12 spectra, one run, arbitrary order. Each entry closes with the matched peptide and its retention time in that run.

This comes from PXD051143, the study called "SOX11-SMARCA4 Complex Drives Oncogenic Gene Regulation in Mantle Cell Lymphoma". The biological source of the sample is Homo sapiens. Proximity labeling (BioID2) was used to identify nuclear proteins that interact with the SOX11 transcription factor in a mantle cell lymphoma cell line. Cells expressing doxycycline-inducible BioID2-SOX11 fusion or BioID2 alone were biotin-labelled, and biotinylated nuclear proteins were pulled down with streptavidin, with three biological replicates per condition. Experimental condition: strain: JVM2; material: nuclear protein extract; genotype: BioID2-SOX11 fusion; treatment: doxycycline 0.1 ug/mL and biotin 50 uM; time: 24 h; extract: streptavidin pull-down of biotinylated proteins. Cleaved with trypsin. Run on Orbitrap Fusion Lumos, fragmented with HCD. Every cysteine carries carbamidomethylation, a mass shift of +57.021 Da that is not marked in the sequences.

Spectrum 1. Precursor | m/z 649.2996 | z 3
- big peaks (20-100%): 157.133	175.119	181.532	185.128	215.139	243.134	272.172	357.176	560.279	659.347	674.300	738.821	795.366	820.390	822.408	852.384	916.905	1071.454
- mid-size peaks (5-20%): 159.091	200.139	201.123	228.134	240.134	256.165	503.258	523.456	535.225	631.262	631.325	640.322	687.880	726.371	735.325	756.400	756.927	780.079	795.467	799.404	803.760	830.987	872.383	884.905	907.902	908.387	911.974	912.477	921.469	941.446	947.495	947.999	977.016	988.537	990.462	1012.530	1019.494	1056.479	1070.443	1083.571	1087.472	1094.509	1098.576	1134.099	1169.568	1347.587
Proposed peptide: IENLELM(ox)SQHGCNAWK (99%)
Peaks accounted for:
- 735.325: y6
- 872.383: y7 +H
- 1087.472: y9 +SQ
- 1347.587: y11 +LM(ox)
- 674.300: y11++
- 738.821: y12++ +E
- 795.366: y13++ +L
- 852.384: y14++ +N
- 916.905: y15++ +E
- 243.134: b2 +IE
- 357.176: b3 +N
- 1070.443: y9-NH3
- 820.390: y14-CH4SO++
- 884.905: y15-CH4SO++
- 907.902: y15-H2O++
- 908.387: y15-NH3++
- 215.139: a2
- 159.091: immonium W
Recorded at 32.1 min

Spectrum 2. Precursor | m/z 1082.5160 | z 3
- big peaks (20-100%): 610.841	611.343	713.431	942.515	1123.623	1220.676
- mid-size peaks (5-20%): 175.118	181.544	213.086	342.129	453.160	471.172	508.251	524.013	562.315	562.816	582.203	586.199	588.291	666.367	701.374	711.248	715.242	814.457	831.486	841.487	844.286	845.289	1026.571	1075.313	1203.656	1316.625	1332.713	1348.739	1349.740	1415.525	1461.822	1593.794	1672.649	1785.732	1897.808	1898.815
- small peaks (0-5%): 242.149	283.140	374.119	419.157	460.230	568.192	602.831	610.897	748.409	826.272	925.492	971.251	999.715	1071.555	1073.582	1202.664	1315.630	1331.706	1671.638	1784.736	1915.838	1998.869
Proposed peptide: (pyro)-QEPDEEDEEPPHQQLLQPPGQQPSQLLR (99%)
Peaks accounted for:
- 175.118: y1 +R
- 713.431: y6
- 841.487: y7 +Q
- 1026.571: y9 +GQ
- 1123.623: y10 +P
- 562.315: y10++
- 1220.676: y11 +P
- 610.841: y11++
- 1348.739: y12 +Q
- 1461.822: y13 +L
- 453.160: b4
- 582.203: b5 +E
- 711.248: b6 +E
- 826.272: b7 +D
- 1415.525: b12
- 1671.638: b14 +QQ
- 1784.736: b15 +L
- 1897.808: b16 +L
- 1202.664: y11-H2O
- 1203.656: y11-NH3
- 1331.706: y12-NH3
- 213.086: a2
- 242.149: QL internal
- 283.140: PGQ internal
- 342.129: EPD internal
- 374.119: DEE internal
- 460.230: PPHQ internal
- 471.172: EPDE internal
- 508.251: PPGQQ internal
- 586.199: PDEED internal
- 588.291: PPHQQ internal
- 701.374: PPHQQL internal
- 715.242: PDEEDE internal
- 562.816: y10++ isotope
- 611.343: y11++ isotope
- 1332.713: y12-NH3 isotope
- 1349.740: y12 isotope
- 1672.649: b14 isotope
- 1898.815: b16 isotope
Recorded at 51.1 min

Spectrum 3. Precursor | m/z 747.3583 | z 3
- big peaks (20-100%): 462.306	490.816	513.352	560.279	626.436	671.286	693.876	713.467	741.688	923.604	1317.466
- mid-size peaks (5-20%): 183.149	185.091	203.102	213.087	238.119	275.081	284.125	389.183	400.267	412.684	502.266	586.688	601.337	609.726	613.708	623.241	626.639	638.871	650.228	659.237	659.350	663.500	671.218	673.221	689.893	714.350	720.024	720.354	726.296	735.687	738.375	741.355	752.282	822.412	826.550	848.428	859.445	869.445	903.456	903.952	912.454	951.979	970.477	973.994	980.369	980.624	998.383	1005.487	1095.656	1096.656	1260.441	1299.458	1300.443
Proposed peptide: ETADSHENNM(ox)DGPISLIRPK (99%)
Peaks accounted for:
- 400.267: y3 +RPK
- 513.352: y4 +I
- 626.436: y5 +L
- 713.467: y6 +S
- 826.550: y7 +I
- 923.604: y8 +P
- 462.306: y8++
- 980.624: y9 +G
- 490.816: y9++
- 1095.656: y10 +D
- 912.454: y16++
- 1005.487: y18++ +AD
- 998.383: b9
- 1260.441: b11 +M(ox)D
- 1317.466: b12 +G
- 659.237: b12++
- 903.456: y16-H2O++
- 903.952: y16-NH3++
- 213.087: b2-H2O
- 284.125: b3-H2O
- 623.241: b6-H2O
- 752.282: b7-H2O
- 980.369: b9-H2O
- 1299.458: b12-H2O
- 1300.443: b12-NH3
- 650.228: b12-H2O++
- 203.102: a2
- 741.355: p-H2O+++
- 741.688: p-NH3+++
- 1096.656: y10 isotope
Recorded at 31.1 min

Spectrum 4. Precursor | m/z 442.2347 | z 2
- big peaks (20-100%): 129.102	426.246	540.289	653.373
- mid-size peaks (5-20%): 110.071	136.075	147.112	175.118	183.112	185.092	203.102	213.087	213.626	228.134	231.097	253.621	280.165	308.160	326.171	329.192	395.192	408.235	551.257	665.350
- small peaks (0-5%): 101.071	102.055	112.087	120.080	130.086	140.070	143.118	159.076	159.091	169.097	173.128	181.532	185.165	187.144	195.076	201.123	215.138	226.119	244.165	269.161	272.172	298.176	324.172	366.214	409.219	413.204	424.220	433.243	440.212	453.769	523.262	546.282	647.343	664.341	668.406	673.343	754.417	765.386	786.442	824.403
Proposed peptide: ETLNPPGR (99%)
Peaks accounted for:
- 175.118: y1 +R
- 329.192: y3 +PG
- 426.246: y4 +P
- 213.626: y4++
- 540.289: y5 +N
- 653.373: y6 +L
- 754.417: y7 +T
- 231.097: b2 +ET
- 408.235: y4-H2O
- 409.219: y4-NH3
- 523.262: y5-NH3
- 213.087: b2-H2O
- 326.171: b3-H2O
- 440.212: b4-H2O
- 102.055: a1
- 203.102: a2
- 187.144: TL-CO internal
- 215.138: TL internal
- 228.134: LN internal
- 112.087: immonium R-NH3
Recorded at 12.4 min

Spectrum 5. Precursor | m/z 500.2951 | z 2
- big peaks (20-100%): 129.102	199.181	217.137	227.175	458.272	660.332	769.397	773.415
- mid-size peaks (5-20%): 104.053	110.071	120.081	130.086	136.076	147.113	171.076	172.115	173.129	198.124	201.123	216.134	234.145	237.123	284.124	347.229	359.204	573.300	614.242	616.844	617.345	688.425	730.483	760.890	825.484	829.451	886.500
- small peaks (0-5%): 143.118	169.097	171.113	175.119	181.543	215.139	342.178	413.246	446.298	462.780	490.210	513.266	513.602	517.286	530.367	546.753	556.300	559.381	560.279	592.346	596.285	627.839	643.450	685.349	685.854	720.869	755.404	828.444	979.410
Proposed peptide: IIISDVPSR (99%)
Peaks accounted for:
- 175.119: y1 +R
- 359.204: y3 +PS
- 458.272: y4 +V
- 573.300: y5 +D
- 660.332: y6 +S
- 773.415: y7 +I
- 886.500: y8 +I
- 227.175: b2 +II
- 342.178: y3-NH3
- 755.404: y7-H2O
- 199.181: a2
- 173.129: IS-CO internal
- 201.123: IS internal
Recorded at 28.5 min

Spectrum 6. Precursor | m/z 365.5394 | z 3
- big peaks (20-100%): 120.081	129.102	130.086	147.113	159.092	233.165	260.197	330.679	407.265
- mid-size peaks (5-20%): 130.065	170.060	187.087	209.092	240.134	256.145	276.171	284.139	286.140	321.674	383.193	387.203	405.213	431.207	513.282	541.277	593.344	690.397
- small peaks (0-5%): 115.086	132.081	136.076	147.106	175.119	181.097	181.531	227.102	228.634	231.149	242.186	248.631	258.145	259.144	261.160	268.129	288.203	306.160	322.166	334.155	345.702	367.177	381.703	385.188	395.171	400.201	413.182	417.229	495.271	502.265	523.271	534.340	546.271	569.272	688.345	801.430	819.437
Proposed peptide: FKEPWFLK (99%)
Peaks accounted for:
- 147.113: y1 +K
- 260.197: y2 +L
- 407.265: y3 +F
- 593.344: y4 +W
- 690.397: y5 +P
- 345.702: y5++
- 819.437: y6 +E
- 276.171: b2 +FK
- 405.213: b3 +E
- 502.265: b4 +P
- 688.345: b5 +W
- 129.102: y1-H2O
- 130.086: y1-NH3
- 242.186: y2-H2O
- 801.430: y6-H2O
- 259.144: b2-NH3
- 387.203: b3-H2O
- 209.092: EP-H2O internal
- 227.102: EP internal
- 233.165: FL-CO internal
- 240.134: KE-H2O internal
- 256.145: PW-CO internal
- 258.145: KE internal
- 261.160: FL internal
- 284.139: PW internal
- 306.160: WF-CO internal
- 334.155: WF internal
- 395.171: EPW-H2O internal
- 413.182: EPW internal
- 431.207: PWF internal
- 541.277: KEPW internal
- 120.081: immonium F
- 159.092: immonium W
Recorded at 52.4 min

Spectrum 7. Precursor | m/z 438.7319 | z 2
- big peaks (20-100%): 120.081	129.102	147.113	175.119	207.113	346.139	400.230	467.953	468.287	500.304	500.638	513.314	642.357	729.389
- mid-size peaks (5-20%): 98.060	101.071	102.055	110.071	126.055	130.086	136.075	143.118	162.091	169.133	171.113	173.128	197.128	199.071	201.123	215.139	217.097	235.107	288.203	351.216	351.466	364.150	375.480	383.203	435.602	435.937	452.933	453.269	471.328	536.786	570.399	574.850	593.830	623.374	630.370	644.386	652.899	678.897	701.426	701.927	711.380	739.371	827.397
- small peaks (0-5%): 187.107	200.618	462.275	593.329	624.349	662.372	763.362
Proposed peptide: FSEIPQR (99%)
Peaks accounted for:
- 175.119: y1 +R
- 400.230: y3 +PQ
- 513.314: y4 +I
- 642.357: y5 +E
- 729.389: y6 +S
- 235.107: b2 +FS
- 364.150: b3 +E
- 383.203: y3-NH3
- 624.349: y5-H2O
- 711.380: y6-H2O
- 217.097: b2-H2O
- 346.139: b3-H2O
- 207.113: a2
- 101.071: immonium Q
- 102.055: immonium E
- 120.081: immonium F
Recorded at 19.1 min

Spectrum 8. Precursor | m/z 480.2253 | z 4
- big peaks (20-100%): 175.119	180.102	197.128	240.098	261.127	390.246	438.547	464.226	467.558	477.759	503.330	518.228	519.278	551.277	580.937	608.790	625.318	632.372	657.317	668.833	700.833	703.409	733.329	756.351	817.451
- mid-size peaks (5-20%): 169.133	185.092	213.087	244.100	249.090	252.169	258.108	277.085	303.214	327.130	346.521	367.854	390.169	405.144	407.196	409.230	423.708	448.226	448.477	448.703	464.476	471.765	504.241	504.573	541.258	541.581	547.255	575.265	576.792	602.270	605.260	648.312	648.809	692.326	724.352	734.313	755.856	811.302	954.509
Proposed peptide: IM(ox)EQSPDM(ox)HNAEISKR (99%)
Peaks accounted for:
- 175.119: y1 +R
- 303.214: y2 +K
- 390.246: y3 +S
- 503.330: y4 +I
- 252.169: y4++
- 632.372: y5 +E
- 703.409: y6 +A
- 817.451: y7 +N
- 409.230: y7++
- 954.509: y8 +H
- 477.759: y8++
- 551.277: y9++ +M(ox)
- 367.854: y9+++
- 608.790: y10++ +D
- 657.317: y11++ +P
- 438.547: y11+++
- 700.833: y12++ +S
- 467.558: y12+++
- 602.270: y15+++ +M(ox)EQ
- 261.127: b2 +IM(ox)
- 390.169: b3 +E
- 518.228: b4 +Q
- 605.260: b5 +S
- 519.278: y9-CH4SO++
- 576.792: y10-CH4SO++
- 625.318: y11-CH4SO++
- 648.312: y11-H2O++
- 648.809: y11-NH3++
- 668.833: y12-CH4SO++
- 692.326: y12-NH3++
- 755.856: y13-H2O++
- 756.351: y13-NH3++
- 197.128: b2-CH4SO
- 541.258: b5-CH4SO
- 464.226: p-CH4SO++++
- 185.092: SP internal
- 213.087: PD internal
- 240.098: EQ-H2O internal
- 249.090: M(ox)E-CO internal
- 258.108: EQ internal
- 277.085: M(ox)E internal
- 405.144: M(ox)EQ internal
- 464.476: p-CH4SO++++ isotope
Recorded at 7.4 min

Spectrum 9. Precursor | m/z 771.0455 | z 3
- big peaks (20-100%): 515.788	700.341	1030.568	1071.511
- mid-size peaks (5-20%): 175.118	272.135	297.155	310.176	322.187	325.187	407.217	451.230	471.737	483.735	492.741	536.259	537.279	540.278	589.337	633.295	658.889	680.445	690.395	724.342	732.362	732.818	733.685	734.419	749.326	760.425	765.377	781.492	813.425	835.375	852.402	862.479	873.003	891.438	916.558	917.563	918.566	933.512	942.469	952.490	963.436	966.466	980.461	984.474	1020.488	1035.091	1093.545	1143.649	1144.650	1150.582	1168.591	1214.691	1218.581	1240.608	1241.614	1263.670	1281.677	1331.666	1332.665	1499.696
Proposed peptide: RDPPAYIEEFLQQYNHYK (99%)
Peaks accounted for:
- 310.176: y2 +YK
- 724.342: y5 +YNH
- 852.402: y6 +Q
- 980.461: y7 +Q
- 1093.545: y8 +L
- 1240.608: y9 +F
- 1020.488: y16++
- 272.135: b2 +RD
- 537.279: b5 +PPA
- 700.341: b6 +Y
- 813.425: b7 +I
- 407.217: b7++
- 942.469: b8 +E
- 471.737: b8++
- 1071.511: b9 +E
- 536.259: b9++
- 1218.581: b10 +F
- 1331.666: b11 +L
- 835.375: y6-NH3
- 963.436: y7-NH3
- 1241.614: y9 isotope
- 1332.665: b11 isotope
Recorded at 73.7 min

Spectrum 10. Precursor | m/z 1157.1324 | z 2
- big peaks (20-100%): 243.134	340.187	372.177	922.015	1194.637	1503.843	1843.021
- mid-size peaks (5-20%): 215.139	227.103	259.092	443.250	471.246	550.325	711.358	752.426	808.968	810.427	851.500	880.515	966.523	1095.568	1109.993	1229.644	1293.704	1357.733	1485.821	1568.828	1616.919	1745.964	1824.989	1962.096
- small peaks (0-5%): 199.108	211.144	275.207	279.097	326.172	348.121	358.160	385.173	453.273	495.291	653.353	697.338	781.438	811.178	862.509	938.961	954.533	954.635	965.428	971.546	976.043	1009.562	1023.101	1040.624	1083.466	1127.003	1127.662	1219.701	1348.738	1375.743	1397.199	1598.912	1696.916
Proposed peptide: IEEVPELPLVVEDKVEGYKK (99%)
Peaks accounted for:
- 275.207: y2 +KK
- 495.291: y4 +GY
- 851.500: y7 +KVE
- 966.523: y8 +D
- 1095.568: y9 +E
- 1194.637: y10 +V
- 1293.704: y11 +V
- 1503.843: y13 +PL
- 752.426: y13++
- 1616.919: y14 +L
- 808.968: y14++
- 1745.964: y15 +E
- 1843.021: y16 +P
- 922.015: y16++
- 971.546: y17++ +V
- 243.134: b2 +IE
- 372.177: b3 +E
- 471.246: b4 +V
- 697.338: b6 +PE
- 810.427: b7 +L
- 1485.821: y13-H2O
- 1598.912: y14-H2O
- 215.139: a2
- 443.250: a4
- 199.108: PE-CO internal
- 211.144: LP internal
- 227.103: PE internal
- 259.092: EE internal
- 326.172: EVP internal
- 340.187: PEL internal
- 358.160: EEV internal
- 453.273: ELPL internal
- 550.325: PELPL internal
- 653.353: PLVVED internal
Recorded at 57.0 min

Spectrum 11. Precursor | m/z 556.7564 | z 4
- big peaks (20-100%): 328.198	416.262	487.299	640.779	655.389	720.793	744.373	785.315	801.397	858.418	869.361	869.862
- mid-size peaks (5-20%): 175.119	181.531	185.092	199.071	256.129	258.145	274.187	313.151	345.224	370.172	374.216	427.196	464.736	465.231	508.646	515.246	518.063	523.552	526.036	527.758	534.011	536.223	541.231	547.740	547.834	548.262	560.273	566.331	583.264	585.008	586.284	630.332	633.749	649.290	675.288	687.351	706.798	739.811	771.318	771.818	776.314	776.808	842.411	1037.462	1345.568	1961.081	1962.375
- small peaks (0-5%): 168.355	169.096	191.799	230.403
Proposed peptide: KEEAGAGEQHQDCEPAAAAVR (99%)
Peaks accounted for:
- 175.119: y1 +R
- 274.187: y2 +V
- 345.224: y3 +A
- 416.262: y4 +A
- 487.299: y5 +A
- 655.389: y7 +PA
- 328.198: y7++
- 258.145: b2 +KE
- 515.246: b5 +EAG
- 586.284: b6 +A
- 1037.462: b10
- 583.264: b11++ +Q
- 640.779: b12++ +D
- 720.793: b13++ +C
- 785.315: b14++ +E
- 869.361: b16++ +PA
- 185.092: b3-H2O++
- 313.151: b7-H2O++
- 776.314: b14-H2O++
- 776.808: b14-NH3++
- 169.096: PA internal
- 869.862: b16++ isotope
Recorded at 8.1 min

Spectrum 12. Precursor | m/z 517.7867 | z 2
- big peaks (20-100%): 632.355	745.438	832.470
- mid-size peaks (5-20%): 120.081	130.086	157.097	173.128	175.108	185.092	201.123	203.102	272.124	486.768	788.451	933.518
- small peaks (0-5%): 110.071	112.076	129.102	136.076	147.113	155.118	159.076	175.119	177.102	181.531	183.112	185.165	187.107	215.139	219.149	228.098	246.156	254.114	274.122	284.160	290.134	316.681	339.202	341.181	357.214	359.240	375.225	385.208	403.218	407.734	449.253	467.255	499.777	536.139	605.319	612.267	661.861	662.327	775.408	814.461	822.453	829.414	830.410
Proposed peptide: TTSILCLAR (99%)
Peaks accounted for:
- 175.119: y1 +R
- 246.156: y2 +A
- 359.240: y3 +L
- 632.355: y5 +LC
- 316.681: y5++
- 745.438: y6 +I
- 832.470: y7 +S
- 933.518: y8 +T
- 203.102: b2 +TT
- 290.134: b3 +S
- 403.218: b4 +I
- 814.461: y7-H2O
- 407.734: y7-H2O++
- 185.092: b2-H2O
- 272.124: b3-H2O
- 385.208: b4-H2O
- 175.108: a2
- 375.225: a4
- 173.128: SI-CO internal
- 183.112: SI-H2O internal
- 201.123: SI internal
- 274.122: LC internal
Recorded at 43.5 min